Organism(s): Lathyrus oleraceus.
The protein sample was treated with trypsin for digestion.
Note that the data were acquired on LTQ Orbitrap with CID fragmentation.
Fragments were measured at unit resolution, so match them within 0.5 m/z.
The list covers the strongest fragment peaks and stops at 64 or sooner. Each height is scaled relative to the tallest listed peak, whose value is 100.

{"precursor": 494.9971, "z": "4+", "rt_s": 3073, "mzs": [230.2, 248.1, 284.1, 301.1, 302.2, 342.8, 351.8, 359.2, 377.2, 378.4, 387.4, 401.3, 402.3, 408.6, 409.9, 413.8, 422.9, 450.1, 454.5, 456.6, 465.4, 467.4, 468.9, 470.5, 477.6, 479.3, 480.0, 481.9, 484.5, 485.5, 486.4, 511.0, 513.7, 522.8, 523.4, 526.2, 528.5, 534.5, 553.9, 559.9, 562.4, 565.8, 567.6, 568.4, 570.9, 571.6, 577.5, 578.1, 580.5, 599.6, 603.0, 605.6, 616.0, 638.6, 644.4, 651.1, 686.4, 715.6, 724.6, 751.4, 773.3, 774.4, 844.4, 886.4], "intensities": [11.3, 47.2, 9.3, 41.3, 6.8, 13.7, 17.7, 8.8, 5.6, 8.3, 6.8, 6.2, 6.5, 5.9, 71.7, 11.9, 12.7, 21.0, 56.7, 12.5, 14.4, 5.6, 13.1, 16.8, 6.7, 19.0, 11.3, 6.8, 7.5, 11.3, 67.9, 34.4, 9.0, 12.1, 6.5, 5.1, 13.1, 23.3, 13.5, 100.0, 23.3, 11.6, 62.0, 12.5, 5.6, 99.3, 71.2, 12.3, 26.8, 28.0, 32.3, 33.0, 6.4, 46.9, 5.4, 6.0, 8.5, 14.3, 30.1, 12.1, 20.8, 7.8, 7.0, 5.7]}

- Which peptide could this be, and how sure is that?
  YHTKGDAALSDAVRDETK
How sure: 99%

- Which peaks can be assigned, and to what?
  y(2)+ at 248.1; b(2)+ at 301.1; b(6)++ at 351.8; y(3)-H2O+ at 359.2; y(3)+ at 377.2; y(7)++ at 409.9; b(8)++ at 422.9; y(8)++ at 467.4; b(9)++ at 479.3; y(9)++ at 511.0; b(10)-H2O++ at 513.7; b(10)++ at 522.8; b(15)+++ at 534.5; y(16)+++ at 559.9; y(10)++ at 567.6; b(16)+++ at 577.5; b(11)++ at 580.5; y(11)++ at 603.0; y(17)+++ at 605.6; b(12)++ at 616.0; y(12)++ at 638.6; y(14)++ at 724.6; b(7)+ at 773.3; b(7)+ isotope at 774.4; b(8)+ at 844.4

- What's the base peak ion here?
  m/z 559.9: y(16)+++, the last 16 residues (TKGDAALSDAVRDETK), charge 3+.

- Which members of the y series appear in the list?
  y2, y3, y7, y8, y9, y10, y11, y12, y14, y16 and y17.

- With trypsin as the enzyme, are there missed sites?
  2 missed, following K4 and R14.

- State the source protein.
  ABA-responsive protein ABR17 (Q06931, Pisum sativum), residues 120 to 137.